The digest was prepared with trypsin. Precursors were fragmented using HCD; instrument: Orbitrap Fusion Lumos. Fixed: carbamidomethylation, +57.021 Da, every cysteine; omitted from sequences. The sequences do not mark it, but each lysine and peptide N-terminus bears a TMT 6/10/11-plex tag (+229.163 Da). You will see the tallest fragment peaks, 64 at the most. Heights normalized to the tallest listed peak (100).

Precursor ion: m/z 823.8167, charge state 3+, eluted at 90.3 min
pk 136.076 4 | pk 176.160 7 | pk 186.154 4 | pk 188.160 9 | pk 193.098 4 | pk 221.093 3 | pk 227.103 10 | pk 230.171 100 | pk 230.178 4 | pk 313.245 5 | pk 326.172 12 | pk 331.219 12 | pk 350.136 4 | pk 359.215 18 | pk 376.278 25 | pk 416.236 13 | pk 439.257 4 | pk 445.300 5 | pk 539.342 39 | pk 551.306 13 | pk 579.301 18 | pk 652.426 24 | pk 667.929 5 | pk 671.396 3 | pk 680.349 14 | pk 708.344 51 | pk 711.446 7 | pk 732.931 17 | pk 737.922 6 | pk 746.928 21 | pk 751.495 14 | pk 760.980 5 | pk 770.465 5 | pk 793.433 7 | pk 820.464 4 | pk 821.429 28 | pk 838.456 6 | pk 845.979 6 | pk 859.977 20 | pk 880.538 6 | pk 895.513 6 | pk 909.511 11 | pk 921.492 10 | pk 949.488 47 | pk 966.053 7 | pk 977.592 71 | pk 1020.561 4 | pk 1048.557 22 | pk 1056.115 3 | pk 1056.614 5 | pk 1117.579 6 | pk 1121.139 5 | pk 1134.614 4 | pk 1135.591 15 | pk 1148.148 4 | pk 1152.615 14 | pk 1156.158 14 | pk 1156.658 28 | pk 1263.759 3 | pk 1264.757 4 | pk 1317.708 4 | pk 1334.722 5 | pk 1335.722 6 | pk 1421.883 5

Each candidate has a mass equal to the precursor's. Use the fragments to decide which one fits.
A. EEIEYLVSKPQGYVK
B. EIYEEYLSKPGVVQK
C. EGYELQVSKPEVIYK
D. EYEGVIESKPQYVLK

Best fit: C
In terms of matched b and y ions, the counts are 3 for A, 3 for B, 23 for C and 6 for D.

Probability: 0.99
Annotation: 230.17 tag ion | 977.59 y6+ | 708.34 b4+ | 949.49 b6+ | 539.34 y2+ | 821.43 b5+ | 376.28 y1+ | 652.43 y3+ | 1048.56 b7+ | 746.93 b9++ | 859.98 b11++ | 579.30 b3+ | 359.22 b1+ | 1135.59 b8+ | 751.50 y4+ | 680.35 a4+ | 551.31 a3+ | 416.24 b2+ | 326.17 internal-PEV | 331.22 a1+ | 909.51 b12++ | 227.10 internal-PE | 921.49 a6+ | 711.45 y8++ | 793.43 a5+ | 966.05 b13++ | 880.54 y5+ | 1117.58 b8-H2O+ | 737.92 b9-H2O++ | 445.30 internal-SK | 667.93 y7++ | 1421.88 y8+ | 1056.61 y14++ M+1 | 760.98 y9++ | 350.14 internal-GYE | 193.10 internal-GY-CO | 136.08 Y immonium | 1020.56 a7+ | 439.26 internal-PEVI | 671.40 internal-SKPE | 221.09 internal-GY | 1056.12 y14++